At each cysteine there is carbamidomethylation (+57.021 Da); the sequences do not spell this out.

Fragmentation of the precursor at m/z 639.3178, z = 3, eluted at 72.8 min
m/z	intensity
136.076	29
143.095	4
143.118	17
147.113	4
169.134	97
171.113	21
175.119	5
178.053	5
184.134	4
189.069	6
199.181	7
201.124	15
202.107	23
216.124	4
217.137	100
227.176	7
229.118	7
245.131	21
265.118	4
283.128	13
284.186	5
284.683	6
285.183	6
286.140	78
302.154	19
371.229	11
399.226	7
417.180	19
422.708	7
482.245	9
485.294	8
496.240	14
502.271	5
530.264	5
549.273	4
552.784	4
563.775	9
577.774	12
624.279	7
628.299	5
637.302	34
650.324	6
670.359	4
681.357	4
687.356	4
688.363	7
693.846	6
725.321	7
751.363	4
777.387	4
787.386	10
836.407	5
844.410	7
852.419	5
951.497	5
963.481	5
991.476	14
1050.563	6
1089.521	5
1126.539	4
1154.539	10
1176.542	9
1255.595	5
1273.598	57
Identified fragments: [(283.13, "y2"), (624.28, "y5"), (725.32, "y6"), (1089.52, "y10"), (1176.54, "y11"), (1273.60, "y12"), (637.30, "y12^2"), (693.85, "y13^2"), (751.36, "y14^2"), (836.41, "y16^2"), (245.13, "b2"), (302.15, "b3"), (530.26, "b5"), (265.12, "y2-H2O"), (1255.60, "y12-H2O"), (628.30, "y12-H2O^2"), (217.14, "a2"), (502.27, "a5"), (286.14, "internal-GLD"), (399.23, "internal-GLDL"), (417.18, "internal-MGLD"), (136.08, "immonium Y")]
Best candidate: IMGLDLPSGGHLTHGFYT (near certain, 99%)
Mods: none | Formula: C87H130N22O25S | Matched intensity: 51% | Neutral mass: 1914.932 Da | Residues the ladder does not order: I1-M2, G9-L12, H14-F16, Y17-T18

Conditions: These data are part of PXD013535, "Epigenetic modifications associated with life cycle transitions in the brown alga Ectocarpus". Source species: Ectocarpus siliculosus. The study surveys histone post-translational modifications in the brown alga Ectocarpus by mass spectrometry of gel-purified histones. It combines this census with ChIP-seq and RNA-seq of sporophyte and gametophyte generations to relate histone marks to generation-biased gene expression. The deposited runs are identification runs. Protein digestion was performed with trypsin. Spectra were acquired by HCD fragmentation; the instrument was Q Exactive HF-X.